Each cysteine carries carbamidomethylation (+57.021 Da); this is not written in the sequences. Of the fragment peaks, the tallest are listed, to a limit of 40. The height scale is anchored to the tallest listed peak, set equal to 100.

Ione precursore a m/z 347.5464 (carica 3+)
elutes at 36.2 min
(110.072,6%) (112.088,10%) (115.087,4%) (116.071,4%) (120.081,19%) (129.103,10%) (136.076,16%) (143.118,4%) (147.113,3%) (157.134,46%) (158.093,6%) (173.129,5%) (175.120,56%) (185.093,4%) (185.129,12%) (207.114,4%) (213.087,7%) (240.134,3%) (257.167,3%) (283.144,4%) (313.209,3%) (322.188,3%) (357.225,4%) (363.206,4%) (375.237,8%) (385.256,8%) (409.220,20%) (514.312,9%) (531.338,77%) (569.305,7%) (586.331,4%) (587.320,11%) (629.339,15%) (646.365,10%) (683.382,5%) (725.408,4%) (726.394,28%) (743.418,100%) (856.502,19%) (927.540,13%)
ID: IALPDSLRR
Assignment confidence: 0.99
Alternatives: none close
Backbone bonds with an ion: 6 of 8
Protein: VWFA domain-containing protein (HMPREF9195_01818, A0AA87NQQ6)
Position in protein: 427-435
Measured neutral mass: 1039.617 Da
Order not shown by the fragments: S6-R8
Marked peaks:
y1	175.120
y4	531.338
y5	646.365
y6	743.418
y7	856.502
y8	927.540
b2	185.129
y1-NH3	158.093
y2-H2O	313.209
y4-NH3	514.312
y4-H2O^2+	257.167
y5-NH3	629.339
y6-H2O	725.408
y6-NH3	726.394
y6-H2O^2+	363.206
a2	157.134
PD-CO internal	185.093
PD internal	213.087
SLR internal	357.225
PDSLR internal	569.305
immonium R-NH3	112.088

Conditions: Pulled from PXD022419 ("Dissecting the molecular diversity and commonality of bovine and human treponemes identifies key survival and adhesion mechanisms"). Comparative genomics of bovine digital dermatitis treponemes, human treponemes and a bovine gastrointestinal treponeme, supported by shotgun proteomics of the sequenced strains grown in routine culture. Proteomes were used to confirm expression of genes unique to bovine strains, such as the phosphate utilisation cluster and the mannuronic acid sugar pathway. Sample conditions: material: cell pellet. Cleaved with trypsin. Instrument = Q Exactive.